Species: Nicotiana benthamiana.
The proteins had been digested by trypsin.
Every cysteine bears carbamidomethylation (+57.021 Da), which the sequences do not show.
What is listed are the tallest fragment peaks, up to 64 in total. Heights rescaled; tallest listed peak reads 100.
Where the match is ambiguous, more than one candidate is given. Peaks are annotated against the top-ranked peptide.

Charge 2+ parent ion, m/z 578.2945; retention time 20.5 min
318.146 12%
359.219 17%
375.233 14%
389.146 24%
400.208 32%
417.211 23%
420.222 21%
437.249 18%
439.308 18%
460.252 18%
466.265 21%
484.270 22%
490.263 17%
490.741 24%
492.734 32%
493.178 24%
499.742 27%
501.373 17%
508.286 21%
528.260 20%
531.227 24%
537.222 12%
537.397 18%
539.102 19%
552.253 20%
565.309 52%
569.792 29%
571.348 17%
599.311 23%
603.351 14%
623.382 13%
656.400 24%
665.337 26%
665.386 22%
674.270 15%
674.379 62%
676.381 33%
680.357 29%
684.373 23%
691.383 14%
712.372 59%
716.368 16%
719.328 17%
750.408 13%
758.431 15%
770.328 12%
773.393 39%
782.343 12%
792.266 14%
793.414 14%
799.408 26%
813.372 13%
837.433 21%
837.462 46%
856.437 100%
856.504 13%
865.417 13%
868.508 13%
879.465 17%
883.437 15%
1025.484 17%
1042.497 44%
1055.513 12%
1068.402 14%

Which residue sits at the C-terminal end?
It is arginine (R).

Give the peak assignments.
y7²⁺ (400.208), y3-NH3 (420.222), y3 (437.249), y4 (508.286), y5 (565.309), y6 (712.372), b8 (719.328), y7 (799.408), y8 (856.437), y10 (1042.497)

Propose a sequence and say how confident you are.
LGEGSFGAVYR (99%)